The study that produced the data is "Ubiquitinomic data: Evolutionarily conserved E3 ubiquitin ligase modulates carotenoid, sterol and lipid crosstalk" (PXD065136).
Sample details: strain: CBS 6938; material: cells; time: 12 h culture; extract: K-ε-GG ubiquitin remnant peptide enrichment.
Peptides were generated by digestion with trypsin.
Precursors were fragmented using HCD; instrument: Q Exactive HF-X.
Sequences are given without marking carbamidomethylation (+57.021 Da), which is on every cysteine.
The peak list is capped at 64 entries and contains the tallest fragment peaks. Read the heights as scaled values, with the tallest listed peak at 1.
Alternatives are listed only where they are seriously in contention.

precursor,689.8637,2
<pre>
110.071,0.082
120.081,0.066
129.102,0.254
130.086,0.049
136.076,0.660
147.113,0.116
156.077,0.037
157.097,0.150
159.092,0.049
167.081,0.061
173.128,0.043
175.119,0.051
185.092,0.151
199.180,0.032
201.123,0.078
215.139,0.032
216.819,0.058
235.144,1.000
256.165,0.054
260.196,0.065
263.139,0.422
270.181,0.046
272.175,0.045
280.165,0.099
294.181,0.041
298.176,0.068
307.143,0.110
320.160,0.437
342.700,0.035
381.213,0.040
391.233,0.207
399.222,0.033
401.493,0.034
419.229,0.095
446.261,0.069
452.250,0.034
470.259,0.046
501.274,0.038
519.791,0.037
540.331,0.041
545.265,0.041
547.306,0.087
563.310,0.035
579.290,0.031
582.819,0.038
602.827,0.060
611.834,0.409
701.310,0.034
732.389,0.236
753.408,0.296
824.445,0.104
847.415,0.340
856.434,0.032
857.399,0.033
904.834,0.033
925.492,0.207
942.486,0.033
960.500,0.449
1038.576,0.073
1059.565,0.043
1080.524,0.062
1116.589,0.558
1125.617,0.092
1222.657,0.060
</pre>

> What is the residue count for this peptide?
It has 13 residues.

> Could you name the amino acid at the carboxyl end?
Lysine [K].

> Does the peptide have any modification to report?
No, none to report.

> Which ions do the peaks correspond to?
y1 147.113 | y2 260.196 | y4 446.261 | y5 547.306 | y7 732.389 | y8 847.415 | y9 960.500 | y10 1059.565 | y11 1116.589 | b2 263.139 | b3 320.160 | b4 419.229 | y1-H2O 129.102 | y1-NH3 130.086 | y9-H2O 942.486 | a2 235.144 | a4 391.233 | int VGV 256.165 | int GVI 270.181 | immonium Y 136.076

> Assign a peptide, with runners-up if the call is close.
YVGVIDGQTGEIK
Estimated confidence: near certain
Also possible: none
Likely interfering peptide: GVPSLTAPHVICK, 2+, precursor 689.88. Ions: b2 157.097 | y2 307.143 | y6 753.408 | y7 824.445 | y8 925.492 | y9 1038.576 | y11 1222.657